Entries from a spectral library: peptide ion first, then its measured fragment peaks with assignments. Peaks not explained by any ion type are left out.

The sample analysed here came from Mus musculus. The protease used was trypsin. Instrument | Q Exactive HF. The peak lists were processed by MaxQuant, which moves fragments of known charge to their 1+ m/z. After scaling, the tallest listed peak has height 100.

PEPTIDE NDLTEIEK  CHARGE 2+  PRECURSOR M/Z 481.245
147.113=45% y1
187.144=11% internal LT-CO
197.128=13% internal LT-H2O
202.082=24% a2
215.139=13% internal LT
230.077=44% b2
231.097=10% internal TE
258.145=25% y2-H2O
276.154=45% y2
326.170=9% internal LTE-H2O
343.161=12% b3
344.181=13% internal LTE
389.239=25% y3
518.282=29% y4
619.329=100% y5
732.415=63% y6
847.439=33% y7
Confidence: secure, 99%